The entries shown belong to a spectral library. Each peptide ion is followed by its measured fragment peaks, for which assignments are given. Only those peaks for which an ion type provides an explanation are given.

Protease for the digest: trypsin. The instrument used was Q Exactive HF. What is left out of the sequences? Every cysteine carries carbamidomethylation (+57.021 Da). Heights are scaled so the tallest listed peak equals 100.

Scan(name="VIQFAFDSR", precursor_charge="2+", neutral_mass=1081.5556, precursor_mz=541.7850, mz_array=[84.045, 86.097, 88.040, 101.071, 112.087, 120.081, 157.109, 158.092, 175.119, 185.164, 213.160, 262.150, 276.131, 341.218, 426.702, 524.240, 595.280, 742.350, 852.404, 853.377, 870.404], intensity_array=[9, 100, 2, 16, 2, 20, 1, 2, 9, 35, 8, 21, 1, 2, 6, 9, 9, 18, 2, 8, 12], annotation=["Imm-Q-NH3", "Imm-L/I", "Imm-D", "Imm-Q", "Imm-R-NH3", "Imm-F", "y1-H2O", "y1-NH3", "y1", "a2", "b2", "y2", "int. QF", "b3", "y7-H2O 2+", "y4", "y5", "y6", "y7-H2O", "y7-NH3", "y7"])
Posterior probability: 95%